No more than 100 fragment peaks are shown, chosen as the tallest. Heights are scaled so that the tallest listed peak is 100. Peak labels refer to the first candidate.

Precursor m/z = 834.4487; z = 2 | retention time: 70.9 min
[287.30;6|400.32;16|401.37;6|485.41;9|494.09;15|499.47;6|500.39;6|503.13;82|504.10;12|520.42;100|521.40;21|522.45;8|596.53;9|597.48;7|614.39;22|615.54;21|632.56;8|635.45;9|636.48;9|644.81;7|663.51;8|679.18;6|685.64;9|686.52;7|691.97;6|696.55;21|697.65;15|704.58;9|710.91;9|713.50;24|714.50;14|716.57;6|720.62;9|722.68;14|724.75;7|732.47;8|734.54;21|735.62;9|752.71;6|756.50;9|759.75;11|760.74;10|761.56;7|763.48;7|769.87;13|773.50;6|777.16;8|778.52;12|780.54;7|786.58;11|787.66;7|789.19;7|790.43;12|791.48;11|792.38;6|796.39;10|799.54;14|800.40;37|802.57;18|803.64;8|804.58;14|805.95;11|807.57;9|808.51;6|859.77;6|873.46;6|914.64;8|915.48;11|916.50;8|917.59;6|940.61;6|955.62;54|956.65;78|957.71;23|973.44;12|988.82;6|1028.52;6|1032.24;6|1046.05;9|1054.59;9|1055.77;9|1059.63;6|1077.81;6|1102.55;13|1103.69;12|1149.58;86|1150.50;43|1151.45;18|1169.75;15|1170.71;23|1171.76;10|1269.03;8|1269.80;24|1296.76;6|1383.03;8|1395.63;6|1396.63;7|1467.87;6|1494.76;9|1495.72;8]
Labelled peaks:
b3: 287.30
b4: 400.32
b5: 499.47
b6: 614.39
b7: 713.50
b7 iso1: 714.50
y9: 955.62
y10: 1054.59
y11: 1169.75
Best match: [+57.0215]-TGAIVDVPVGDELLGR
Confidence: 35%

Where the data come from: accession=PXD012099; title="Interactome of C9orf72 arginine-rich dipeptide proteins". Sample organism: Drosophila melanogaster. The study identifies in vivo interaction partners of the toxic C9orf72 arginine-rich dipeptide repeat proteins (polyGR, polyPR) in adult Drosophila neurons. Tagged dipeptide proteins were expressed in adult neurons and purified by tandem affinity purification for LC-MS/MS, with polyGA as negative control and three independent replicates. Experimental condition: material: brain (adult neurons); genotype: elavGS-driven polyPR (90-100 repeats) with GSTAP tag; treatment: bait: polyPR; extract: tandem affinity purification (GSTAP). The peptides result from digestion with trypsin. The instrument was LTQ Orbitrap Velos, and the fragmentation method was CID. Fragment tolerance: 0.5 m/z.